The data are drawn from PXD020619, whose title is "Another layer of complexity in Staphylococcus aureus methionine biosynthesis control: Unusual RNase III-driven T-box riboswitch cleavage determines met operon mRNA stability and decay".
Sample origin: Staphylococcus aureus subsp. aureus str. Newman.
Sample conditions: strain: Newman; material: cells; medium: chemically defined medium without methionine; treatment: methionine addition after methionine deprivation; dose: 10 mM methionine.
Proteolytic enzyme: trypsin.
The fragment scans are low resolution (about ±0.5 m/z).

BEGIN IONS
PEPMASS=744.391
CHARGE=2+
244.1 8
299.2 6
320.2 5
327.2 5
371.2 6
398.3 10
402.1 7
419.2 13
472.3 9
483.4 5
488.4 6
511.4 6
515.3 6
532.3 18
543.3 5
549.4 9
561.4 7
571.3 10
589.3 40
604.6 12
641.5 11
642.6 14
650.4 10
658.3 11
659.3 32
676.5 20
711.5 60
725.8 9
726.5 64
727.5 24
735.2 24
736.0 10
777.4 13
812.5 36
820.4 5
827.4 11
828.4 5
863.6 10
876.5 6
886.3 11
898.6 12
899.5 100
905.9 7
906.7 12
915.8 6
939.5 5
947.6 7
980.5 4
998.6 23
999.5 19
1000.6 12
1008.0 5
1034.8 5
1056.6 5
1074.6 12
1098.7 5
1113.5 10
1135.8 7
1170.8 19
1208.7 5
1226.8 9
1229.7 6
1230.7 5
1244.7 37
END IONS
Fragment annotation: y_2 +PK = 244.1 | y_5 +EGI = 543.3 | y_7 +PA = 711.5 | y_8 +T = 812.5 | y_9 +S = 899.5 | y_10 +V = 998.6 | y_12 +GD = 1170.8 | y_13²⁺ +F = 659.3 | b_6 = 589.3 | b_7 +S = 676.5 | b_8 +T = 777.4 | b_11 +PAE = 1074.6 | b_13 +GI = 1244.7 | y_13-H2O²⁺ = 650.4 | b_5-H2O = 472.3 | b_6-H2O = 571.3 | b_7-H2O = 658.3 | b_11-H2O = 1056.6 | a_6 = 561.4 | y_11 or b_12-H2O = 1113.5 | y_10 M+1 = 999.5
ID: GIFGDVSTPAEGIPK
Chance of being right: 99%
Mods: none; Monoisotopic mass: 1486.7668 Da; Matched intensity: 53%; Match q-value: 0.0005